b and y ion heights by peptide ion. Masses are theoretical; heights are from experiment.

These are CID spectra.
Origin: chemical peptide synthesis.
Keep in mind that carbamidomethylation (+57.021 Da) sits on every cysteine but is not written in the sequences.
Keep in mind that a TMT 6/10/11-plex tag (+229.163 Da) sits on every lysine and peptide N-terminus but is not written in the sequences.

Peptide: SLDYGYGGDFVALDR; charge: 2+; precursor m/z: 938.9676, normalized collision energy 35
  290.15;1 = y2
  317.20;9 = b1
  403.23;2 = y3
  430.29;11 = b2
  474.27;5 = y4
  475.24;1 = y9^2+
  545.31;100 = b3
  556.77;1 = y10^2+
  573.34;3 = y5
  708.38;14 = b4
  720.40;90 = y6
  765.40;17 = b5
  835.43;2 = y7
  892.45;7 = y8
  928.46;11 = b6
  949.47;13 = y9
  985.48;6 = b7
  1042.50;5 = b8
  1112.54;10 = y10
  1157.53;76 = b9
  1169.56;24 = y11
  1304.60;10 = b10
  1332.62;87 = y12
  1403.67;10 = b11
  1447.65;12 = y13
  1474.71;6 = b12
  1560.73;7 = y14
  1587.79;3 = b13
  1702.82;24 = b14

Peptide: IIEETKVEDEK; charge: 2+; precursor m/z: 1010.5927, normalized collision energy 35
  343.25;10 = b1
  376.28;15 = y1
  456.34;9 = b2
  505.32;70 = y2
  585.38;14 = b3
  586.87;5 = b6^2+
  603.36;4 = y6^2+
  620.35;15 = y3
  636.40;2 = b7^2+
  653.88;11 = y7^2+
  700.92;5 = b8^2+
  714.42;17 = b4
  718.41;13 = y8^2+
  749.39;17 = y4
  758.44;48 = b9^2+
  782.93;6 = y9^2+
  815.47;6 = b5
  822.96;11 = b10^2+
  839.47;20 = y10^2+
  848.46;20 = y5
  1172.73;18 = b6
  1205.71;10 = y6
  1271.80;16 = b7
  1306.76;19 = y7
  1400.84;22 = b8
  1435.80;13 = y8
  1515.87;100 = b9
  1564.85;15 = y9
  1644.91;15 = b10
  1677.93;16 = y10

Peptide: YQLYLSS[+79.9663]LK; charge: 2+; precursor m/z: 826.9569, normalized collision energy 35
  376.28;83 = y1
  393.23;29 = b1
  428.74;2 = y5^2+
  489.36;100 = y2
  510.27;2 = y6^2+
  521.29;39 = b2
  630.84;6 = y8^2+
  634.38;57 = b3
  656.36;23 = y3
  743.39;14 = y4
  797.44;74 = b4
  856.47;19 = y5
  910.52;76 = b5
  997.56;29 = b6
  1019.54;20 = y6
  1132.62;13 = y7
  1164.55;2 = b7
  1260.68;5 = y8
  1277.64;10 = b8

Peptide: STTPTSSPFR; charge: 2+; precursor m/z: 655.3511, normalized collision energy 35
  317.20;25 = b1
  418.25;25 = b2
  419.24;25 = y3
  506.27;14 = y4
  519.30;68 = b3
  593.30;11 = y5
  616.35;5 = b4
  694.35;5 = y6
  717.40;25 = b5
  791.40;100 = y7
  804.43;34 = b6
  891.46;91 = b7
  892.45;55 = y8
  993.50;55 = y9
  1135.58;39 = b9

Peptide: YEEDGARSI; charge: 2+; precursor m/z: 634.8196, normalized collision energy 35
  219.13;1 = y2
  375.24;1 = y3
  393.23;4 = b1
  446.27;1 = y4
  503.29;94 = y5
  522.28;12 = b2
  525.76;27 = b7^2+
  569.27;4 = b8^2+
  618.32;14 = y6
  651.32;12 = b3
  747.36;7 = y7
  766.35;100 = b4
  823.37;5 = b5
  876.41;5 = y8
  894.40;5 = b6

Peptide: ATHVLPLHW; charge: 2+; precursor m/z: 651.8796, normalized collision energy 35
  301.21;3 = b1
  319.69;10 = b4^2+
  342.16;21 = y2
  376.24;5 = b5^2+
  402.26;2 = b2
  424.76;5 = b6^2+
  455.24;2 = y3
  481.31;12 = b7^2+
  539.31;7 = b3
  549.83;100 = b8^2+
  552.29;48 = y4
  638.38;26 = b4
  665.38;7 = y5
  751.47;93 = b5
  764.45;2 = y6
  848.52;1 = b6
  901.50;2 = y7
  961.60;39 = b7
  1002.55;2 = y8
  1098.66;1 = b8

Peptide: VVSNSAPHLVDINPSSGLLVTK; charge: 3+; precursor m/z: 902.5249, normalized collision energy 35
  329.24;6 = b1
  345.24;4 = y4^2+
  376.28;21 = y1
  401.78;3 = y5^2+
  428.31;3 = b2
  430.29;4 = y6^2+
  473.81;4 = y7^2+
  477.32;15 = y2
  511.29;14 = b8^2+
  515.34;6 = b3
  517.33;2 = y8^2+
  565.85;4 = y9^2+
  567.83;24 = b9^2+
  576.39;15 = y3
  617.36;43 = b10^2+
  622.87;2 = y10^2+
  629.38;8 = b4
  674.87;65 = b11^2+
  679.42;10 = y11^2+
  689.48;22 = y4
  716.41;8 = b5
  731.42;51 = b12^2+
  736.93;5 = y12^2+
  786.46;13 = y13^2+
  787.45;22 = b6
  788.44;65 = b13^2+
  802.56;20 = y5
  836.96;16 = b14^2+
  859.58;22 = y6
  880.48;100 = b15^2+
  884.50;29 = b7
  911.54;3 = y15^2+
  924.00;4 = b16^2+
  946.61;8 = y7
  952.51;2 = b17^2+
  960.06;32 = y16^2+
  995.58;2 = y17^2+
  1009.05;32 = b18^2+
  1021.56;6 = b8
  1033.65;6 = y8
  1039.10;5 = y18^2+
  1065.59;23 = b19^2+
  1115.13;15 = b20^2+
  1130.70;47 = y9
  1134.65;10 = b9
  1139.63;4 = y20^2+
  1165.65;12 = b21^2+
  1189.17;8 = y21^2+
  1233.72;4 = b10
  1244.74;24 = y10
  1348.74;3 = b11
  1357.83;5 = y11
  1461.83;5 = b12
  1472.85;10 = y12
  1571.92;4 = y13
  1575.87;1 = b13

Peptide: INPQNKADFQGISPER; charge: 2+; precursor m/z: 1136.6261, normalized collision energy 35
  343.25;3 = b1
  401.21;2 = y3
  457.30;10 = b2
  488.25;5 = y4
  601.33;1 = y5
  658.35;6 = y6
  670.39;5 = b8^2+
  682.41;2 = b4
  738.90;1 = y11^2+
  786.41;3 = y7
  795.93;2 = y12^2+
  796.45;4 = b5
  807.95;3 = b10^2+
  836.46;6 = b11^2+
  859.95;1 = y13^2+
  893.01;6 = b12^2+
  908.48;31 = y14^2+
  933.48;100 = y8
  936.52;5 = b13^2+
  965.50;28 = y15^2+
  1048.51;9 = y9
  1049.57;14 = b15^2+
  1119.54;8 = y10
  1153.71;6 = b6
  1224.75;7 = b7
  1339.77;77 = b8
  1476.80;5 = y11
  1486.84;4 = b9
  1590.84;5 = y12
  1614.90;5 = b10
  1671.92;2 = b11
  1785.01;5 = b12
  1815.96;14 = y14
  1872.04;3 = b13
  1930.00;9 = y15

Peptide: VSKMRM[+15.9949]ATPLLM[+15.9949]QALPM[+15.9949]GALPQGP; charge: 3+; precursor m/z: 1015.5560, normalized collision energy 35
  398.20;12 = y4
  511.29;2 = y5
  690.40;3 = b8^2+
  795.47;2 = b10^2+
  852.01;3 = b11^2+
  883.43;26 = y9
  925.53;3 = b12^2+
  989.56;2 = b13^2+
  996.52;1 = y10
  1025.07;6 = b14^2+
  1067.56;3 = y11
  1081.62;26 = b15^2+
  1203.66;5 = b17^2+
  1267.69;14 = b19^2+
  1278.74;2 = b7
  1315.20;2 = y22^2+
  1324.23;100 = b20^2+
  1436.79;1 = b22^2+

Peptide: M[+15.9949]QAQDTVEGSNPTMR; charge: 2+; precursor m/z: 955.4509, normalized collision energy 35
  306.16;1 = y2
  377.21;5 = b1
  504.26;14 = y4
  505.26;6 = b2
  576.30;4 = b3
  618.30;6 = y5
  703.32;1 = y13^2+
  704.36;7 = b4
  705.33;5 = y6
  762.36;66 = y7
  819.39;44 = b5
  891.40;27 = y8
  920.43;6 = b6
  990.47;8 = y9
  1019.50;8 = b7
  1091.52;100 = y10
  1148.55;24 = b8
  1205.57;3 = b9
  1206.54;14 = y11
  1292.60;2 = b10
  1334.60;6 = y12
  1405.64;13 = y13
  1406.64;19 = b11
  1533.70;8 = y14
  1735.78;3 = b14

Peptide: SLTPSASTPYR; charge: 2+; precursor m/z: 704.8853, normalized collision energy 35
  317.20;31 = b1
  430.29;41 = b2
  435.24;14 = y3
  531.33;83 = b3
  536.28;7 = y4
  623.31;7 = y5
  694.35;5 = y6
  715.42;7 = b5
  781.38;3 = y7
  786.46;14 = b6
  873.49;14 = b7
  878.44;100 = y8
  974.54;42 = b8
  979.48;42 = y9
  1092.57;19 = y10
  1234.65;14 = b10

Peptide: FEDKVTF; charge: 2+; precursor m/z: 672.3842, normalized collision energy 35
  377.24;6 = b1
  489.79;41 = b4^2+
  506.28;11 = b2
  539.32;44 = b5^2+
  589.84;100 = b6^2+
  621.31;71 = b3
  723.46;53 = y4
  838.49;12 = y5
  967.53;10 = y6
  978.57;7 = b4
  1077.63;2 = b5

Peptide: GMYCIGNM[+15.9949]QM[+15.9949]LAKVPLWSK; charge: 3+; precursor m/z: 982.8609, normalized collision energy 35
  376.28;1 = y1
  463.31;1 = y2
  649.39;1 = y3
  693.95;1 = y8^2+
  741.33;1 = b4
  854.41;2 = b5
  859.52;12 = y5
  958.59;2 = y6
  961.55;100 = y12^2+
  995.00;2 = b13^2+
  1044.53;7 = b14^2+